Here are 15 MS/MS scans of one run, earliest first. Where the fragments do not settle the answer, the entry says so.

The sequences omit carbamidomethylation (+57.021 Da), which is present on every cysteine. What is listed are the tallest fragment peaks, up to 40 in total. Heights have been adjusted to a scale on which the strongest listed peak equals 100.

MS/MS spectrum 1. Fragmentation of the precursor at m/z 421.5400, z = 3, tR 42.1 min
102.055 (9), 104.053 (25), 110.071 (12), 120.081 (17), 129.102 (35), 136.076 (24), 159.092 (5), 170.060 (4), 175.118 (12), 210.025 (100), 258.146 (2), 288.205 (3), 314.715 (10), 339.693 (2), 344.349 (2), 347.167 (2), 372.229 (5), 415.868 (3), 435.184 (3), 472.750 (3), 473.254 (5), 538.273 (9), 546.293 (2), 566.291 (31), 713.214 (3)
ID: WMGNRAEELR picked at isotope +1 - 90%
Chemical formula: C53H84N18O16S; Share of listed intensity explained: 22%; Species: Caenorhabditis elegans; Observed mass: 1261.598 Da (M+1 peak)
Assignments: {"y1 +R": 175.12, "y2 +L": 288.21, "y4 +EE": 546.29, "y8²⁺": 472.75, "y9²⁺ +M": 538.27, "imm(E)": 102.06, "imm(M)": 104.05, "imm(W)": 159.09, "y8²⁺ M+1": 473.25}

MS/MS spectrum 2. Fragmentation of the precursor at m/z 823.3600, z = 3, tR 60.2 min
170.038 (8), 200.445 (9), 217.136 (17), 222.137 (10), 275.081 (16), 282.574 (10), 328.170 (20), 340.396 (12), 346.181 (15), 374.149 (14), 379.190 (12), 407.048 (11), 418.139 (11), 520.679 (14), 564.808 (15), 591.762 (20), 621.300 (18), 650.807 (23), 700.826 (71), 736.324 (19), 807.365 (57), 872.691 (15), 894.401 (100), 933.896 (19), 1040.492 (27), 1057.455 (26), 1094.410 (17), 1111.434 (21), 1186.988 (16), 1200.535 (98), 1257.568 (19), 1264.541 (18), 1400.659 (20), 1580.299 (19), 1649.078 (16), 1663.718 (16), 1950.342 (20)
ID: CNVDLGHGEEVAEYSADADCKK picked at isotope +1 - 90%
Chemical formula: C100H155N29O40S2; Share of listed intensity explained: 35%; Species: Caenorhabditis elegans; Observed mass: 2467.058 Da (M+1 peak)
Assignments: {"y5": 621.30, "y6 +D": 736.32, "y7 +A": 807.37, "y8 +S": 894.40, "y9 +Y": 1057.46, "b2 +CN": 275.08, "b3 +V": 374.15, "b10": 1111.43, "b10-NH3": 1094.41, "b12-NH3": 1264.54}

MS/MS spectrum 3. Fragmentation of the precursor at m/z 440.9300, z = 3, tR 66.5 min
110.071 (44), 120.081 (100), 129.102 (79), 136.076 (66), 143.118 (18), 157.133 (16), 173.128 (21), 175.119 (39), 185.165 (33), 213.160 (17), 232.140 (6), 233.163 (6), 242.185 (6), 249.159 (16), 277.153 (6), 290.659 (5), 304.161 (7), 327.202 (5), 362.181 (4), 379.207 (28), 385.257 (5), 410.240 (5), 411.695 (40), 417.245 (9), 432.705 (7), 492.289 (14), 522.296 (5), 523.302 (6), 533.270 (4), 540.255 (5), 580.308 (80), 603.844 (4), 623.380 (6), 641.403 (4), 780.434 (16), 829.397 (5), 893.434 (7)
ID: LKGLQTVYLER picked at isotope +1 - 99%
Chemical formula: C60H102N16O17; Share of listed intensity explained: 33%; Species: Caenorhabditis elegans; Observed mass: 1319.768 Da (M+1 peak)
Assignments: {"y1 +R": 175.12, "y2 +E": 304.16, "y3 +L": 417.25, "y4 +Y": 580.31, "y4²⁺": 290.66, "y6 +TV": 780.43, "y10²⁺": 603.84, "b2 +LK": 242.19, "b6": 641.40, "b6-H2O": 623.38, "imm(Y)": 136.08}

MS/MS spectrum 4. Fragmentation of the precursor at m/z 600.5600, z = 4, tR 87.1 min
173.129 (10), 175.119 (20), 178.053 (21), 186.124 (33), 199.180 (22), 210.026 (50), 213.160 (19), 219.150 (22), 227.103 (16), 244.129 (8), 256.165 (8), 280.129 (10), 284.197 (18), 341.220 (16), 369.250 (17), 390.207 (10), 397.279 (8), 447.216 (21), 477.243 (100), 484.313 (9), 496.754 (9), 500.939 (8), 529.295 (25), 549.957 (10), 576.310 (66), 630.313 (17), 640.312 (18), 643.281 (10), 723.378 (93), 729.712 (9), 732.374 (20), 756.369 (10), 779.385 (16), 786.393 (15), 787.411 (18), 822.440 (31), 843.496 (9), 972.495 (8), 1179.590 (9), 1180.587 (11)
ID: NVHYEIHVVKPEMVFVSTNR picked at isotope +1 - 99%
Chemical formula: C108H168N30O30S; Share of listed intensity explained: 52%; Observed mass: 2398.211 Da (M+1 peak)
Assignments: {"y1 +R": 175.12, "y3 +TN": 390.21, "y4 +S": 477.24, "y5 +V": 576.31, "y6 +F": 723.38, "y7 +V": 822.44, "y10 +PEM": 1179.59, "b5": 643.28, "b6 +I": 756.37, "b7²⁺ +H": 447.22, "b8²⁺ +V": 496.75, "a2": 186.12, "int PE": 227.10, "y10 M+1": 1180.59}

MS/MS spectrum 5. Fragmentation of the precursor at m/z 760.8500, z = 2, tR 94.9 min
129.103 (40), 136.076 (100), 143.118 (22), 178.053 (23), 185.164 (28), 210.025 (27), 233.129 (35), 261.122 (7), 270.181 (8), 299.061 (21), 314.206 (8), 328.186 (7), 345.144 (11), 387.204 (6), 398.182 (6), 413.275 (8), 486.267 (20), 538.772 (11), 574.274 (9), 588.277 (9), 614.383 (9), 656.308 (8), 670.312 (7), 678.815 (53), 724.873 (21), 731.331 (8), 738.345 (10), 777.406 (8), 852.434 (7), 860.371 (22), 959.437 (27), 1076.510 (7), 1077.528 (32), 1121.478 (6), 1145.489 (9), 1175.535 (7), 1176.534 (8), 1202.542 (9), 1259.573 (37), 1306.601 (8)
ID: YPGGWVERETYY picked at isotope +1 - 99%
Chemical formula: C72H94N16O21; Share of listed intensity explained: 49%; Species: Caenorhabditis elegans; Observed mass: 1519.685 Da (M+1 peak)
Assignments: {"y2 +YY": 345.14, "y5 +RET": 731.33, "y6 +E": 860.37, "y7 +V": 959.44, "y9 +GW": 1202.54, "y10 +G": 1259.57, "y11²⁺ +P": 678.82, "b2 +YP": 261.12, "b10": 1175.54, "b10²⁺": 588.28, "y11-NH3²⁺": 670.31, "a2": 233.13, "int PGGW": 398.18, "imm(Y)": 136.08, "b10 M+1": 1176.53}

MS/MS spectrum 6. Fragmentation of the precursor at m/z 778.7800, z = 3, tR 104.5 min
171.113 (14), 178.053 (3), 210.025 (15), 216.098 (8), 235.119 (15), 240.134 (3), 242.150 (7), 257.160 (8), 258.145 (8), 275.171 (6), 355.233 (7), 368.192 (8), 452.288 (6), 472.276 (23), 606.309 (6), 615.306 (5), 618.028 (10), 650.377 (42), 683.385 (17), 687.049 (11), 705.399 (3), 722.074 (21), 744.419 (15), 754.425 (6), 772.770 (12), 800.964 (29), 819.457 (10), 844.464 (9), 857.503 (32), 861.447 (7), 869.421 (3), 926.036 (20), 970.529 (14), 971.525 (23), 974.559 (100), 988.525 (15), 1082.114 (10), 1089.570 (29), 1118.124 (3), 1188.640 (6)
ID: VASQPHLITSLVSRPALGSFPR picked at isotope +1 - 90%
Chemical formula: C105H173N31O29; Share of listed intensity explained: 56%; Species: Caenorhabditis elegans; Observed mass: 2333.318 Da (M+1 peak)
Assignments: {"y8": 844.46, "y12²⁺": 650.38, "y14²⁺ +TS": 744.42, "y15²⁺ +I": 800.96, "y16²⁺ +L": 857.50, "y17²⁺ +H": 926.04, "y18²⁺ +P": 974.56, "y20²⁺ +SQ": 1082.11, "b2 +VA": 171.11, "b3 +S": 258.15, "b3-H2O": 240.13, "b4-H2O": 368.19, "precursor-NH3³⁺": 772.77, "int SQ": 216.10, "int PH": 235.12, "int ALG": 242.15}

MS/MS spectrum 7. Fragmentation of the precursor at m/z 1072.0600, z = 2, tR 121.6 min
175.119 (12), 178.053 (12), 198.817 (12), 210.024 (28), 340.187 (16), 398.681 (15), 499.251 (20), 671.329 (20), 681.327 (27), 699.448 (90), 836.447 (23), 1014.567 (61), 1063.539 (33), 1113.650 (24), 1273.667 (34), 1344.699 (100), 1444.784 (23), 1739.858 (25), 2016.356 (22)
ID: EAVGDNLVACVWEPSIVKR picked at isotope +1 - 85%
Chemical formula: C94H152N26O29S; Share of listed intensity explained: 58%; Species: Caenorhabditis elegans; Observed mass: 2142.105 Da (M+1 peak)
Assignments: {"y1 +R": 175.12, "y6": 699.45, "y8 +WE": 1014.57, "y9 +V": 1113.65, "y10 +C": 1273.67, "y11 +A": 1344.70, "b7-H2O": 681.33}

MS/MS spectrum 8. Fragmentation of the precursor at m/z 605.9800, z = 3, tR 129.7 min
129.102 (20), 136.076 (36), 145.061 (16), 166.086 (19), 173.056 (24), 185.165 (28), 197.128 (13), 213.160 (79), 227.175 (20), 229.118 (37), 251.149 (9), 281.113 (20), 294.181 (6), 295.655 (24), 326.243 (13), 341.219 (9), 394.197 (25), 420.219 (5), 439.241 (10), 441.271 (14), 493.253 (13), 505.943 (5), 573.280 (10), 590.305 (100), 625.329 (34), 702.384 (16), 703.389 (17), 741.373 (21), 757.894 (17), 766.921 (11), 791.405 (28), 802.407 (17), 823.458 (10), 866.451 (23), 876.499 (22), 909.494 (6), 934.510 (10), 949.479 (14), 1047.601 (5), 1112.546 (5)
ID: SDKVVCLFYLPGNFR picked at isotope +1 - 90%
Chemical formula: C84H127N21O22S; Share of listed intensity explained: 34%; Species: Caenorhabditis elegans; Observed mass: 1814.918 Da (M+1 peak)
Assignments: {"y4": 493.25, "y5 +P": 590.31, "y5²⁺": 295.66, "y6 +L": 703.39, "y7 +Y": 866.45, "b3²⁺ +SDK": 166.09, "b7": 802.41, "b8 +F": 949.48, "b9 +Y": 1112.55, "y5-NH3": 573.28, "imm(Y)": 136.08}

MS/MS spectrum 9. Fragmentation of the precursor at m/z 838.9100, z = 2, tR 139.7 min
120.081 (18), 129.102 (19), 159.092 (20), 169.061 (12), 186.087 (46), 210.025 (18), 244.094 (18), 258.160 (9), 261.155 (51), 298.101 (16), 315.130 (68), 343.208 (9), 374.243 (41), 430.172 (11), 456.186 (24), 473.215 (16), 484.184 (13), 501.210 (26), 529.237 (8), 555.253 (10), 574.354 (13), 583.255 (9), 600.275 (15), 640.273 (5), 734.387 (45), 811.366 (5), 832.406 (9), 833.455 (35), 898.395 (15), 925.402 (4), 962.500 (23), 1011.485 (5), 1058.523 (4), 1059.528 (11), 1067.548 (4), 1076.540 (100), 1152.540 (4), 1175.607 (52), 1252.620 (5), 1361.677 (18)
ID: ANEWVNEVCTVLGGK picked at isotope +1 - 99%
Chemical formula: C72H114N20O24S; Share of listed intensity explained: 83%; Species: Caenorhabditis elegans; Observed mass: 1675.805 Da (M+1 peak)
Assignments: {"y3 +GGK": 261.16, "y4 +L": 374.24, "y6 +TV": 574.35, "y7 +C": 734.39, "y8 +V": 833.46, "y9 +E": 962.50, "y10 +N": 1076.54, "y11 +V": 1175.61, "y12 +W": 1361.68, "b2 +AN": 186.09, "b3 +E": 315.13, "b4 +W": 501.21, "b5 +V": 600.28, "y1-H2O": 129.10, "y10-H2O": 1058.52, "b2-NH3": 169.06, "b3-NH3": 298.10, "b4-NH3": 484.18, "b5-NH3": 583.26, "b8-NH3": 925.40, "a4": 473.22, "int NE": 244.09, "int NEW": 430.17, "int NEWV": 529.24, "imm(W)": 159.09, "y10-H2O M+1": 1059.53}

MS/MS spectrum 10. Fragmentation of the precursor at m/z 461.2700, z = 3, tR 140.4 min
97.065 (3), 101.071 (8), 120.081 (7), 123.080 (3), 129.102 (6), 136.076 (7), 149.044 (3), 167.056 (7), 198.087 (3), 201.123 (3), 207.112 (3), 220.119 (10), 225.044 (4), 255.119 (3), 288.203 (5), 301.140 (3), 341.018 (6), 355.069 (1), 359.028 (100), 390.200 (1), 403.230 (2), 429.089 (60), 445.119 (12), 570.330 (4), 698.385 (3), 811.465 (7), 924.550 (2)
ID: GALGSAILEFFKK picked at isotope +1 - 75%
Observed mass: 1380.788 Da (M+1 peak)
Assignments: {"y5": 698.39, "y6 +L": 811.47, "y7 +I": 924.55, "b7": 570.33, "y1-H2O": 129.10, "a2": 101.07, "imm(F)": 120.08}

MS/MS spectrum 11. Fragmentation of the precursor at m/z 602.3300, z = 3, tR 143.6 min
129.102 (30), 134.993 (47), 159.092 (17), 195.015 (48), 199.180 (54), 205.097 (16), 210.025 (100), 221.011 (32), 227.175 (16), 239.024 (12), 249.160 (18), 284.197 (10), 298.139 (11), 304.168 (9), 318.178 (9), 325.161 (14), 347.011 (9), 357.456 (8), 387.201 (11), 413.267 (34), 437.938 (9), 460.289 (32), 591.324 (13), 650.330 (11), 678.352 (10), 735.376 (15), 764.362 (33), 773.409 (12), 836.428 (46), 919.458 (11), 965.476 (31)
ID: IIDTVIALETGSMVVSR picked at isotope +1 - 90%
Chemical formula: C78H138N20O26S; Share of listed intensity explained: 31%; Species: Caenorhabditis elegans; Observed mass: 1803.968 Da (M+1 peak)
Assignments: {"y4": 460.29, "y5 +M": 591.32, "y6 +S": 678.35, "y7 +G": 735.38, "y8 +T": 836.43, "y9 +E": 965.48, "b2 +II": 227.18, "a2": 199.18, "int VIA": 284.20}

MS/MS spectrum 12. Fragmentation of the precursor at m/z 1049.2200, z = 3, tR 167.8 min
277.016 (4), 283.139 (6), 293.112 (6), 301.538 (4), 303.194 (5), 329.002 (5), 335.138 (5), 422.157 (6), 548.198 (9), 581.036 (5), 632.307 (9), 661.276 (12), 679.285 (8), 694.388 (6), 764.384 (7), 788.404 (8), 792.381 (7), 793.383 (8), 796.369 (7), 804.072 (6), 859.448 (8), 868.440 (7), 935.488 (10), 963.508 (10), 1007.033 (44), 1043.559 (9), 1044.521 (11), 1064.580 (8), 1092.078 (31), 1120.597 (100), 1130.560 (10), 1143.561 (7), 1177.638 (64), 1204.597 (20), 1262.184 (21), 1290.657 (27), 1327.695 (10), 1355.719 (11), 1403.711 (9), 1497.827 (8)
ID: LSYEEGLLGGISSGANVAAALQLAARPEMAGK picked at isotope +1 - 90%
Chemical formula: C136H226N38O45S; Share of listed intensity explained: 56%; Species: Caenorhabditis elegans; Observed mass: 3144.638 Da (M+1 peak)
Assignments: {"y6": 632.31, "y7 +R": 788.40, "y8 +A": 859.45, "y10 +LA": 1043.56, "y13 +ALQ": 1355.72, "y15 +AA": 1497.83, "y20²⁺": 963.51, "y21²⁺ +S": 1007.03, "y23²⁺ +GI": 1092.08, "y24²⁺ +G": 1120.60, "y27²⁺ +GLL": 1262.18, "b6": 679.29, "b7 +L": 792.38, "b6-H2O": 661.28, "a7": 764.38, "int YE": 293.11, "int YEE": 422.16, "b7 M+1": 793.38}

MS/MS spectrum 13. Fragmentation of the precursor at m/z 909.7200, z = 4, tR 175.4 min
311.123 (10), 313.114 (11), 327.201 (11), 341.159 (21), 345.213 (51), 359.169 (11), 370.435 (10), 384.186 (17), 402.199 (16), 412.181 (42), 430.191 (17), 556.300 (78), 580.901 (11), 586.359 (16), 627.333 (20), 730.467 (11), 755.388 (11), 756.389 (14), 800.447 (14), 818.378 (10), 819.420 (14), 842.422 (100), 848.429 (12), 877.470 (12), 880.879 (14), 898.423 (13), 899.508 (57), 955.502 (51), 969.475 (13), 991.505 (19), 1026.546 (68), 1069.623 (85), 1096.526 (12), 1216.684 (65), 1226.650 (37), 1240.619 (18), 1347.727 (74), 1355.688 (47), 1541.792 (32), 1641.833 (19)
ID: AGDSVLNVLVHGDGAFTGQGVVWESIALSQAPHFR picked at isotope +1 - 90%
Chemical formula: C163H248N46O49; Share of listed intensity explained: 51%; Species: Caenorhabditis elegans; Observed mass: 3634.851 Da (M+1 peak)
Assignments: {"y4": 556.30, "y5 +A": 627.33, "y6 +Q": 755.39, "y7 +S": 842.42, "y8 +L": 955.50, "y9 +A": 1026.55, "y11 +SI": 1226.65, "y12 +E": 1355.69, "y13 +W": 1541.79, "y18²⁺": 991.51, "b5": 430.19, "b8 +LNV": 756.39, "b4-H2O": 313.11, "b5-H2O": 412.18, "a5": 402.20, "int VLN": 327.20, "int SQAP": 384.19}

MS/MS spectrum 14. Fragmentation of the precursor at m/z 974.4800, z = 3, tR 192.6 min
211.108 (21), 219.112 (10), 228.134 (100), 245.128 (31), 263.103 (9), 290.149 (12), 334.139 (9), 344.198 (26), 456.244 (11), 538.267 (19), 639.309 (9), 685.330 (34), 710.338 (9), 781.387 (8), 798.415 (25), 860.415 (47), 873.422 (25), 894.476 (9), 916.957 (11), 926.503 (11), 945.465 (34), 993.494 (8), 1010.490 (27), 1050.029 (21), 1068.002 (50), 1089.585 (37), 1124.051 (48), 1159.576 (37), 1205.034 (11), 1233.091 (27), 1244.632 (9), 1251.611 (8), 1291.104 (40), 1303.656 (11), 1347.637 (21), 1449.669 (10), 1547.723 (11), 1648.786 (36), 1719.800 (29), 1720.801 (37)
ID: LNIDFALDEGIATEDDVYKIFYAER picked at isotope +1 - 99%
Chemical formula: C133H198N30O44; Share of listed intensity explained: 66%; Species: Caenorhabditis elegans; Observed mass: 2920.418 Da (M+1 peak)
Assignments: {"y4": 538.27, "y5 +F": 685.33, "y6 +I": 798.42, "y7 +K": 926.50, "y8 +Y": 1089.59, "y10 +DV": 1303.66, "y12 +ED": 1547.72, "y13 +T": 1648.79, "y14 +A": 1719.80, "y14²⁺": 860.42, "y15²⁺ +I": 916.96, "y16²⁺ +G": 945.47, "y19²⁺ +LDE": 1124.05, "y20²⁺ +A": 1159.58, "y21²⁺ +F": 1233.09, "b2 +LN": 228.13, "b4 +ID": 456.24, "y6-NH3": 781.39, "b2-NH3": 211.11, "int FA": 219.11, "int DF": 263.10, "int DFA": 334.14, "y14 M+1": 1720.80}

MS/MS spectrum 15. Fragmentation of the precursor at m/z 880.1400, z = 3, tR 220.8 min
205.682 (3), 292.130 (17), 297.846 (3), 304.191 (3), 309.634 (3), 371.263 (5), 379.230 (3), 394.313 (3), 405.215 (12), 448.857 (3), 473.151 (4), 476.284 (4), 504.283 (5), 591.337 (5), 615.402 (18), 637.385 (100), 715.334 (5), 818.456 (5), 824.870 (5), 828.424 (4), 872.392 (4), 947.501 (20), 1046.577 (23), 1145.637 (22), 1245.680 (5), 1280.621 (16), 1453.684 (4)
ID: SGFLVGDGLTFADIVVVENLTTLEK picked at isotope +1 - 90%
Chemical formula: C120H193N27O39; Share of listed intensity explained: 34%; Species: Caenorhabditis elegans; Observed mass: 2637.398 Da (M+1 peak)
Assignments: {"y5": 591.34, "y9": 1046.58, "y10 +V": 1145.64, "b3 +SGF": 292.13, "b4 +L": 405.22, "b5 +V": 504.28, "b13": 1280.62, "b9-H2O": 828.42}

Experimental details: Source species: Caenorhabditis elegans. Sample details: material: whole worms; extract: tryptic digest of worm lysate. Enzymatic digestion was performed using trypsin. The instrument in this experiment was Q Exactive.